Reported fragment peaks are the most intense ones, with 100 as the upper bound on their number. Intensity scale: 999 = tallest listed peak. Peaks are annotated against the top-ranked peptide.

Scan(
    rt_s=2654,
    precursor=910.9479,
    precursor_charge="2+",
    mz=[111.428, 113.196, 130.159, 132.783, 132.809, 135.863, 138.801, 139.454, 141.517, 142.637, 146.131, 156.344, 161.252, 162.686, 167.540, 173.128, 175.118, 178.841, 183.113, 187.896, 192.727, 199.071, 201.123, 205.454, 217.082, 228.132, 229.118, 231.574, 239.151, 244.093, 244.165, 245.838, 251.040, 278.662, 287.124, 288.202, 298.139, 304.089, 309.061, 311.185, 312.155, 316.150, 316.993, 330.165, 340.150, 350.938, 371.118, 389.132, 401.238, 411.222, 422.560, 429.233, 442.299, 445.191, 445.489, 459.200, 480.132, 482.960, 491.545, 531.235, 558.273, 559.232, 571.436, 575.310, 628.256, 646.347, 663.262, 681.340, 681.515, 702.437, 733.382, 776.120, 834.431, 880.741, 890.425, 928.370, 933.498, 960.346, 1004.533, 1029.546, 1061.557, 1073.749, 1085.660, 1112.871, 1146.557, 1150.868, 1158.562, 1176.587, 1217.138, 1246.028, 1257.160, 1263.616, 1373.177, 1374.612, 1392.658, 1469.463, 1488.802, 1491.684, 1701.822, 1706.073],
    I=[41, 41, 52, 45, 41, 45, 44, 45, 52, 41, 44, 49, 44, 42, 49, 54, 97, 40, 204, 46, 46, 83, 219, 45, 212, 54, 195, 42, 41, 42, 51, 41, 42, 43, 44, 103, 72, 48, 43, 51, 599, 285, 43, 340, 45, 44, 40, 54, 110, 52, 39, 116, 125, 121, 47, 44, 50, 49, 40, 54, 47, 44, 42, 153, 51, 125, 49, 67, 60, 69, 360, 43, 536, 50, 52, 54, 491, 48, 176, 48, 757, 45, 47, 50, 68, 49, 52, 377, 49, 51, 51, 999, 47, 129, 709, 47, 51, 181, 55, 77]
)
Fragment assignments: y1 (175.12) | y2 (288.20) | y5 (575.31) | y6 (646.35) | y7 (733.38) | y8 (834.43) | y9 (933.50) | y10 (1004.53) | y11 (1061.56) | y12 (1176.59) | y13 (1263.62) | y14 (1392.66) | b2 (201.12) | b3 (330.17) | b4 (429.23) | b5 (558.27) | y12-18 (1158.56) | b2-18 (183.11) | b3-18 (312.16) | b4-18 (411.22) | a2 (173.13) | a4 (401.24) | SE-18 internal (199.07) | SE internal (217.08) | GAV internal (228.13) | EV internal (229.12) | DGA internal (244.09) | SEV-18 internal (298.14) | SEV internal (316.15) | ESDG internal (389.13) | SEVE internal (445.19)
Top hit: ISEVESDGAVTSAGTEIR (prob. 99%)
Modified residues: none; Elemental formula: C74H125N21O32; Theoretical neutral mass: 1819.8800 Da; Error: +0.7 ppm; Share of listed intensity explained: 68%; Organism: Homo sapiens; Observed mass: 1819.881 Da

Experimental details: The sample comes from Homo sapiens. The method of fragmentation was HCD.